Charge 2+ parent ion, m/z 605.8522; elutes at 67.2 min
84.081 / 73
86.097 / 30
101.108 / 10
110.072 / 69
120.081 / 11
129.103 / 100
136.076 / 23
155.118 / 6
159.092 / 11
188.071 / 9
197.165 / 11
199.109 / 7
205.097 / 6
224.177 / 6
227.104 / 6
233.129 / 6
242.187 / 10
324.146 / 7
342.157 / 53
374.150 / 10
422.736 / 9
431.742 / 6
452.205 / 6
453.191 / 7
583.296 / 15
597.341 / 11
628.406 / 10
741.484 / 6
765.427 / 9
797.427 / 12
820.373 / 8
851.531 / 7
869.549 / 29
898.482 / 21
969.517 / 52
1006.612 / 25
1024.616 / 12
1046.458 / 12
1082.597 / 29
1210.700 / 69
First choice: KLATTILQHW
Certainty: 0.99
Competing matches: none
Mods: none
Formula: C57H91N15O14
Bond coverage: 8 of 9
Protein match: DNA-dependent protein kinase catalytic subunit (PRKDC, P78527)
Ion assignments:
84.081 / 73 <Imm-K-NH3>
86.097 / 30 <Imm-L/I>
101.108 / 10 <a_1>
110.072 / 69 <Imm-H>
120.081 / 11 <?>
129.103 / 100 <?>
136.076 / 23 <?>
155.118 / 6 <?>
159.092 / 11 <Imm-W>
188.071 / 9 <?>
197.165 / 11 <?>
199.109 / 7 <?>
205.097 / 6 <y_1>
224.177 / 6 <b_2-H2O>
227.104 / 6 <?>
233.129 / 6 <?>
242.187 / 10 <b_2>
324.146 / 7 <y_2-H2O>
342.157 / 53 <y_2>
374.150 / 10 <?>
422.736 / 9 <?>
431.742 / 6 <?>
452.205 / 6 <y_3-H2O>
453.191 / 7 <y_3-NH3>
583.296 / 15 <y_4>
597.341 / 11 <precursor-NH3^2>
628.406 / 10 <b_6>
741.484 / 6 <b_7>
765.427 / 9 <?>
797.427 / 12 <y_6>
820.373 / 8 <?>
851.531 / 7 <b_8-H2O>
869.549 / 29 <b_8>
898.482 / 21 <y_7>
969.517 / 52 <y_8>
1006.612 / 25 <b_9>
1024.616 / 12 <?>
1046.458 / 12 <?>
1082.597 / 29 <y_9>
1210.700 / 69 <precursor>

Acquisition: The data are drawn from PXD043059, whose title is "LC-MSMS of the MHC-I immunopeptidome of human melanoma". The origin of the sample is Homo sapiens. Sample details: extract: MHC class I immunoprecipitated peptides. A protease was not used on the sample before the peptides were measured. The instrument was orbitrap.